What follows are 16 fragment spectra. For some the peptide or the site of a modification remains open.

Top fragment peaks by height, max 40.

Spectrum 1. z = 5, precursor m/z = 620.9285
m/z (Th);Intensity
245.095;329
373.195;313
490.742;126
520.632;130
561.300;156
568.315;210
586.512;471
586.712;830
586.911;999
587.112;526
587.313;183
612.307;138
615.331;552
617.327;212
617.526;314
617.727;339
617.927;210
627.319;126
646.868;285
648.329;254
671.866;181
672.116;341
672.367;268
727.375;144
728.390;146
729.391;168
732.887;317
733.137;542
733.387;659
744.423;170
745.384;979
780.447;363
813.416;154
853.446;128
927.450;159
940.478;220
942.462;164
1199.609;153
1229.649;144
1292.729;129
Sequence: ATPM(ox)PSRPSTTPFIDKKPTSAKPSSTTPR (0.60); or other (0.40)
Identified fragments:
mz,ion
373.20,y7++
561.30,y5
586.51,y27^5
586.71,y27^5 iso1
586.91,y27^5 iso2
587.11,y27^5 iso3
615.33,y12++
617.33,precursor-H2O^5
617.53,precursor-NH3^5
617.73,precursor-NH3^5 iso1
617.93,precursor-NH3^5 iso2
648.33,y6
727.38,y7-H2O
745.38,y7
1229.65,y12

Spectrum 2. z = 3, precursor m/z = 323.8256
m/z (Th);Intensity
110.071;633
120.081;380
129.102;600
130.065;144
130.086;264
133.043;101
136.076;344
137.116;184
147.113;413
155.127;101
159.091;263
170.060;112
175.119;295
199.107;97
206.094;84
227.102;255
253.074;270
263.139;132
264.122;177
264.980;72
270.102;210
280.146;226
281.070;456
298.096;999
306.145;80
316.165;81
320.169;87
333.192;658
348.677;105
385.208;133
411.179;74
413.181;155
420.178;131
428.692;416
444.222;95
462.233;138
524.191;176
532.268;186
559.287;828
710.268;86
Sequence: LC(cam)HPEWK (0.99)
PTMs: carbamidomethylation on C2 | Error: +1.2 ppm
Identified fragments:
mz,ion
110.07,Imm-H
129.10,y1-H2O
130.09,y1-NH3
133.04,Imm-C(cam)
147.11,y1
159.09,Imm-W
199.11,internal PE-CO
206.09,b3++
227.10,internal PE
270.10,internal C(cam)H-CO
280.15,y4++
298.10,internal C(cam)H
316.17,y2-NH3
333.19,y2
348.68,y5++
411.18,b3
413.18,internal PEW
420.18,y6-NH3++
428.69,y6++
444.22,y3-H2O
462.23,y3
524.19,internal C(cam)HPE
559.29,y4

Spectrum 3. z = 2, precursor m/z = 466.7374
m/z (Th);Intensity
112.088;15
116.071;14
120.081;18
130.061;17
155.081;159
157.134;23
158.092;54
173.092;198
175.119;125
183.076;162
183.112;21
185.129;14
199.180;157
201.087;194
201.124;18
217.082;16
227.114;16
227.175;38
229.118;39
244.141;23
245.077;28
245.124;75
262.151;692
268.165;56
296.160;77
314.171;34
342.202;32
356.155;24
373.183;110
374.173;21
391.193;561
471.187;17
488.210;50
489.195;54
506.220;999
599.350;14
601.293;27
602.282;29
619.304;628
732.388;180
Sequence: EALLDESR (0.99)
PTMs: none | Error: -0.9 ppm
Identified fragments:
mz,ion
112.09,Imm-R-NH3
157.13,internal AL-CO
158.09,y1-NH3
173.09,a2
175.12,y1
183.08,b2-H2O
185.13,internal AL
199.18,internal LL-CO
201.09,b2
201.12,internal LD-CO
217.08,internal ES
227.18,internal LL
229.12,internal LD
244.14,y2-H2O
245.08,internal DE
245.12,y2-NH3
262.15,y2
296.16,b3-H2O
314.17,b3
342.20,internal LLD
373.18,y3-H2O
391.19,y3
488.21,y4-H2O
489.20,y4-NH3
506.22,y4
601.29,y5-H2O
602.28,y5-NH3
619.30,y5
732.39,y6

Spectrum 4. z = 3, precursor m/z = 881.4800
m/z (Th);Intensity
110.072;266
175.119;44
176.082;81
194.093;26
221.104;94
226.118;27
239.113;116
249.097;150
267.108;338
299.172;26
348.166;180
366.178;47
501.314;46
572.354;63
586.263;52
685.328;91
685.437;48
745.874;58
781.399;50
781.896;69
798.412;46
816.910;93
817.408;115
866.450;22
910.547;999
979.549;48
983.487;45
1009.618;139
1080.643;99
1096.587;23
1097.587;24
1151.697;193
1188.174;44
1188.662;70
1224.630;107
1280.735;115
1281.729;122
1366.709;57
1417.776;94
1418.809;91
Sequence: HEVGYVLGQLQHEAAVPQLAAALAR picked at isotope +1 (0.90)
PTMs: none
Identified fragments:
mz,ion
110.07,Imm-H
175.12,y1
226.12,internal PQ
239.11,a2
249.10,b2-H2O
267.11,b2
299.17,internal LGQ
348.17,b3-H2O
366.18,b3
501.31,y5
572.35,y6
586.26,b5
685.33,b6
685.44,y7
745.87,b13++
781.40,b14++
781.90,b14++ iso1
798.41,b7
816.91,b15++
817.41,b15++ iso1
866.45,b16++
910.55,y9
983.49,b9
1009.62,y10
1080.64,y11
1096.59,b10
1097.59,b21-H2O++
1151.70,y12
1188.17,y23++
1224.63,b11
1280.74,y13
1281.73,y13 iso1
1417.78,y14

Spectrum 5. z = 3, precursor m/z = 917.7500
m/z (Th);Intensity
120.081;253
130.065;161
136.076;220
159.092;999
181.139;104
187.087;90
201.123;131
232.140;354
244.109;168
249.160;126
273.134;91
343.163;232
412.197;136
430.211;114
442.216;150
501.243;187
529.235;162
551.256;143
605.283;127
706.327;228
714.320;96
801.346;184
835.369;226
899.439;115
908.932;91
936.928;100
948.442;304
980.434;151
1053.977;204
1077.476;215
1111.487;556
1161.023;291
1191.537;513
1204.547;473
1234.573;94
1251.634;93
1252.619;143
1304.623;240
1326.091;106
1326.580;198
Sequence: VGWSVDFSRPQLGEDEFSYGFDGR picked at isotope +1 (0.90)
PTMs: none
Identified fragments:
mz,ion
120.08,Imm-F
136.08,Imm-Y
159.09,Imm-W
232.14,y2
244.11,internal GW
412.20,b4-H2O
430.21,b4
551.26,y5
714.32,y6
801.35,y7
936.93,y16++
980.43,y17++
1053.98,y18++
1111.49,y19++
1161.02,y20++
1204.55,y21++
1326.09,y23++

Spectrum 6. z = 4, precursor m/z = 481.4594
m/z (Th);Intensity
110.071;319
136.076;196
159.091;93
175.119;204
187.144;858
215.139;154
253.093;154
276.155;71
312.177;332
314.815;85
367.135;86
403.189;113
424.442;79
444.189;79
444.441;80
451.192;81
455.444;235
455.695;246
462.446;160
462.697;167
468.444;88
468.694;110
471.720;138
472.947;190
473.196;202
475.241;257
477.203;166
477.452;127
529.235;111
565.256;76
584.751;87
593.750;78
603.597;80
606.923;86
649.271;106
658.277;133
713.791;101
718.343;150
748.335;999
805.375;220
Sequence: NDHLQEEDHSGWYHR (0.99)
PTMs: none | Error: -0.4 ppm
Identified fragments:
mz,ion
110.07,Imm-H
136.08,Imm-Y
159.09,Imm-W
175.12,y1
253.09,internal DH
312.18,y2
314.82,y7+++
367.14,b3
403.19,y6++
471.72,y7++
475.24,y3
477.20,precursor-NH3++++
477.45,precursor-NH3++++ iso1
529.24,y8++
565.26,y13+++
584.75,y9-H2O++
593.75,y9++
603.60,y14+++
649.27,y10-H2O++
658.28,y10++
713.79,y11-NH3++
718.34,y5
805.38,y6

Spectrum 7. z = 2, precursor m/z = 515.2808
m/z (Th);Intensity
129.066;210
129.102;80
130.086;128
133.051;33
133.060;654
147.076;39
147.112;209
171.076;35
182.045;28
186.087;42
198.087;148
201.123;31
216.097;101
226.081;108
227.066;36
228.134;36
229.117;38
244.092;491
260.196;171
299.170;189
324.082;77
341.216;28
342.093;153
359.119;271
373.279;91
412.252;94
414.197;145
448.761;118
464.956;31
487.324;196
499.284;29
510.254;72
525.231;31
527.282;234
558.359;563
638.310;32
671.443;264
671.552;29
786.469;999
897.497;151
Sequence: N(deam)QDLANLIK (0.80); or NQ(deam)DLANLIK (0.20)
Same sequence; the site is what is uncertain.
Identified fragments under the best match:
mz,ion
129.10,y1-H2O
130.09,y1-NH3
147.11,y1
186.09,internal AN
201.12,internal DL-CO
216.10,a2
226.08,b2-H2O
227.07,b2-NH3
228.13,internal NL
229.12,internal DL
244.09,b2
260.20,y2
299.17,internal LAN
341.22,internal NLI
342.09,b3-NH3
359.12,b3
373.28,y3
412.25,internal LANL
414.20,internal DLAN
448.76,y8-H2O++
487.32,y4
525.23,b5-H2O
558.36,y5
671.44,y6
786.47,y7
897.50,y8-NH3

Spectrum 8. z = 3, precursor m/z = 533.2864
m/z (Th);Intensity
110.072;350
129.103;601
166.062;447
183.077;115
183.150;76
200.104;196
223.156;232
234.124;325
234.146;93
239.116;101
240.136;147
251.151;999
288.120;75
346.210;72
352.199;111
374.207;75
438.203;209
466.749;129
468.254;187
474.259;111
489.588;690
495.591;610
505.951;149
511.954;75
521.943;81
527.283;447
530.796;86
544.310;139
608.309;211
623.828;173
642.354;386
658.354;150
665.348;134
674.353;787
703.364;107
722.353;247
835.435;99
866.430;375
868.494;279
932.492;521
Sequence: IHTGEKPLNGIGM(ox)SK (0.99)
PTMs: oxidation on M13 | Error: +5.0 ppm
Identified fragments:
mz,ion
110.07,Imm-H
129.10,y1-H2O
223.16,a2
234.15,y2
239.12,internal HT
251.15,b2
288.12,internal TGE
352.20,b3
374.21,y4-CH4SO
438.20,y4
466.75,y9++
495.59,y14+++
511.95,precursor-CH4SO+++
527.28,precursor-H2O+++
530.80,y10++
544.31,y6-CH4SO
608.31,y6
623.83,y12++
642.35,y13-CH4SO++
658.35,y7-CH4SO
665.35,y13-H2O++
674.35,y13++
722.35,y7
835.44,y8
868.49,y9-CH4SO
932.49,y9

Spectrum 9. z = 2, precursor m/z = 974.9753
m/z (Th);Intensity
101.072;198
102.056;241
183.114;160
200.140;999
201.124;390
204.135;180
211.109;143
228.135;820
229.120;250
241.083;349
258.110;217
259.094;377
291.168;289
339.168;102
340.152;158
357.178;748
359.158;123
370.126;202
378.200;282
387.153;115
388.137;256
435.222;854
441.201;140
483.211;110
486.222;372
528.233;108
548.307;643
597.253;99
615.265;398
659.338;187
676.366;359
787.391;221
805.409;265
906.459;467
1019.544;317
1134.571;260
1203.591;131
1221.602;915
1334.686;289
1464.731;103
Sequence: NLQ(deam)EEISDLTEQLGSSGK (0.75); or N(deam)LQEEISDLTEQLGSSGK (0.25)
Same sequence; the site is what is uncertain.
Identified fragments under the best match:
mz,ion
101.07,Imm-Q
102.06,Imm-E
183.11,internal IS-H2O
200.14,a2
201.12,internal IS
204.14,y2
211.11,b2-NH3
228.14,b2
229.12,internal DL
241.08,internal Q(deam)E-H2O
258.11,internal EQ
259.09,internal Q(deam)E
291.17,y3
339.17,b3-H2O
340.15,b3-NH3
357.18,b3
359.16,internal TEQ
370.13,internal Q(deam)EE-H2O
378.20,y4
388.14,internal Q(deam)EE
435.22,y5
486.22,b4
548.31,y6
597.25,b5-H2O
615.27,b5
659.34,y7-NH3
676.37,y7
787.39,y8-H2O
805.41,y8
906.46,y9
1019.54,y10
1134.57,y11
1203.59,y12-H2O
1221.60,y12
1334.69,y13

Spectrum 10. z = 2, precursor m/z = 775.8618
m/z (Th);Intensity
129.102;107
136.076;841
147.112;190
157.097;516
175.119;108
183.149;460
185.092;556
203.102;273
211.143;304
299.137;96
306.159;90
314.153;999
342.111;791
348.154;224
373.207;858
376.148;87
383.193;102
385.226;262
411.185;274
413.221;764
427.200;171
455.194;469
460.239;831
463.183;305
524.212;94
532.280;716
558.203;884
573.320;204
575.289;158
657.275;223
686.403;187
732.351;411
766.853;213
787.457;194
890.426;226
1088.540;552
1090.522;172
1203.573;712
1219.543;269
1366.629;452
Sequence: SPYDGN(deam)ETLLSPEK (0.99)
PTMs: deamidation on N6 | Error: -3.7 ppm
Identified fragments:
mz,ion
129.10,y1-H2O
136.08,Imm-Y
147.11,y1
157.10,a2
185.09,b2
348.15,b3
373.21,y3
376.15,internal PYD
385.23,y7-H2O++
460.24,y4
463.18,b4
573.32,y5
686.40,y6
732.35,y13++
766.85,precursor-H2O++
787.46,y7
1088.54,y10
1203.57,y11
1366.63,y12

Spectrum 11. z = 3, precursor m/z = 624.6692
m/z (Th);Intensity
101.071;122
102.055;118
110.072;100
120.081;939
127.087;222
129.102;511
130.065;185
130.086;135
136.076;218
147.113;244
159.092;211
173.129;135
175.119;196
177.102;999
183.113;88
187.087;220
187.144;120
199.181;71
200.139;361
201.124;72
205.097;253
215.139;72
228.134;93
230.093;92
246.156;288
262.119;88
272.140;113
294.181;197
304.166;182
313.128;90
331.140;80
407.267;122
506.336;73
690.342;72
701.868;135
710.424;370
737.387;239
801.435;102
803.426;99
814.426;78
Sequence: (carb)-NLKASLENSLREVEAR (0.90)
PTMs: carbamylation on the N-terminus | Error: -0.2 ppm
Identified fragments:
mz,ion
102.06,Imm-E
175.12,y1
246.16,y2
701.87,y12++
737.39,y13++
801.44,y14++

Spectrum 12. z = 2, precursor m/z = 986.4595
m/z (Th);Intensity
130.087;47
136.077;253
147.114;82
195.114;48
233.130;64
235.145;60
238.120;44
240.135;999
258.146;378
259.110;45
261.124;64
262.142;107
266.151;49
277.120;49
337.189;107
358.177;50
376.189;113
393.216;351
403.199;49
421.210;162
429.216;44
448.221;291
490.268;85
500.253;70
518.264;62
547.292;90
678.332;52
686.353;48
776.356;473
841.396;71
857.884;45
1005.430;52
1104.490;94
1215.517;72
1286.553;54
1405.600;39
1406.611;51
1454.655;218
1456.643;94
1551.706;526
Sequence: ASVYPPAANMEYMVWDK (0.99)
PTMs: none | Error: +7.0 ppm
Identified fragments:
mz,ion
130.09,y1-NH3
136.08,Imm-Y
147.11,y1
195.11,internal PP
233.13,internal YP-CO
240.14,b3-H2O
258.15,b3
261.12,internal YP
262.14,y2
266.15,internal PPA
337.19,internal PPAA
358.18,internal YPP
393.22,a4
403.20,b4-H2O
421.21,b4
429.22,internal YPPA
448.22,y3
490.27,a5
500.25,b5-H2O
518.26,b5
547.29,y4
678.33,y5
686.35,b7
776.36,y13++
841.40,y6
857.88,y14++
1215.52,y9
1286.55,y10
1454.66,y12
1551.71,y13

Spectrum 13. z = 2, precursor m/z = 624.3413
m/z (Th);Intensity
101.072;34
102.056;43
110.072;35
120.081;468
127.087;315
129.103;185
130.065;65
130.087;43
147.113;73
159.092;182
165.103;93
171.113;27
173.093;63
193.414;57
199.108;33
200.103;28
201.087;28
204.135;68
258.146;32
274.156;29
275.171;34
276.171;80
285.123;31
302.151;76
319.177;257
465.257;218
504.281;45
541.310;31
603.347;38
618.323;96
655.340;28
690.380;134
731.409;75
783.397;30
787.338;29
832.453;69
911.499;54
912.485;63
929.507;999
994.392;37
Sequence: (carb)-FKPTLSQQQK (0.98)
PTMs: carbamylation on the N-terminus | Error: +0.8 ppm
Identified fragments:
mz,ion
101.07,Imm-Q
120.08,Imm-F
129.10,y1-H2O
130.09,y1-NH3
147.11,y1
171.11,internal PT-CO
199.11,internal PT
258.15,y2-NH3
275.17,y2
302.15,b2-NH3
319.18,b2
465.26,y8++
618.32,y5
655.34,internal PTLSQQ
731.41,y6
832.45,y7
911.50,y8-H2O
912.49,y8-NH3
929.51,y8

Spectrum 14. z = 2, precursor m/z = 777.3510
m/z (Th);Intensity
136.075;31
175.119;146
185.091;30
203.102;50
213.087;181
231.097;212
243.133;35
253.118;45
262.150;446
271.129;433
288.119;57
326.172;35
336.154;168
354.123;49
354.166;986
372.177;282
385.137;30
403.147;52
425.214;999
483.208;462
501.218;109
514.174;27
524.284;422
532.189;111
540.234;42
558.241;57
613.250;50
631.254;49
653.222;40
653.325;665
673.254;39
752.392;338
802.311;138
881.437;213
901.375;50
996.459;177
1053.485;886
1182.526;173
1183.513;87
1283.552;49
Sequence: (ac)-EISEGDEVEVYSR (0.99)
PTMs: acetylation on the N-terminus | Error: -1.2 ppm
Identified fragments:
mz,ion
136.08,Imm-Y
175.12,y1
262.15,y2
354.17,b3-H2O
372.18,b3
425.21,y3
483.21,b4-H2O
501.22,b4
524.28,y4
540.23,b5-H2O
558.24,b5
653.33,y5
752.39,y6
802.31,b7
881.44,y7
901.38,b8
996.46,y8
1053.49,y9
1182.53,y10

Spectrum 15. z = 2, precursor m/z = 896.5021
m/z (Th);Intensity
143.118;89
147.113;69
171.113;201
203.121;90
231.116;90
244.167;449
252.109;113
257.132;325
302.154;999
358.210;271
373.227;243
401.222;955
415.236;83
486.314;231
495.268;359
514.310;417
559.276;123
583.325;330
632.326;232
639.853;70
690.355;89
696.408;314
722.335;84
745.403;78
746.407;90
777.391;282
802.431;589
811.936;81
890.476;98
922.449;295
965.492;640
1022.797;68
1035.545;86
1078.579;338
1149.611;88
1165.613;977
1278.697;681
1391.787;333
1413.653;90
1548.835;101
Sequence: GIMVLLSIYGLHHNPK (0.99)
PTMs: none | Error: +1.7 ppm
Identified fragments:
mz,ion
143.12,a2
147.11,y1
171.11,b2
203.12,internal MV-CO
231.12,internal MV
244.17,y2
252.11,internal HN
302.15,b3
358.21,y3
373.23,a4
401.22,b4
486.31,a5
495.27,y4
514.31,b5
632.33,y5
639.85,y11++
696.41,b7-H2O
745.40,y6
802.43,y7
965.49,y8
1078.58,y9
1165.61,y10
1278.70,y11
1391.79,y12
1548.84,b14

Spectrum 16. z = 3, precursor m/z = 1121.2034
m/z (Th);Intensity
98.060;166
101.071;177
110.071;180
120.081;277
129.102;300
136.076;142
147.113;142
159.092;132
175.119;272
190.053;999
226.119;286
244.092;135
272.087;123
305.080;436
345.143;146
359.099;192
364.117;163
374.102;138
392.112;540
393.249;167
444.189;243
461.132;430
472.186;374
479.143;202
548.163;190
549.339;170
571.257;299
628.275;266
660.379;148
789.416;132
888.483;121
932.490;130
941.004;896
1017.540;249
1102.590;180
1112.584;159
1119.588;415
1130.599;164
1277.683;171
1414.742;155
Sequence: (ac)-M(ox)DSSSSSSAAGLGAVDPQLQHFIEVETQKQR (0.90)
PTMs: acetylation on the N-terminus and oxidation on M1 | Error: -0.3 ppm
Identified fragments:
mz,ion
101.07,Imm-Q
110.07,Imm-H
120.08,Imm-F
175.12,y1
190.05,b1
226.12,internal PQ
305.08,b2
364.12,a3
374.10,b3-H2O
392.11,b3
461.13,b4-H2O
479.14,b4
548.16,b5-H2O
660.38,y5
789.42,y6
888.48,y7
932.49,y15-NH3++
941.00,y15++
1017.54,y8
1277.68,y10
1414.74,y11

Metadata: The sample was prepared from Homo sapiens. The peptides result from digestion with trypsin. Frag. method: HCD.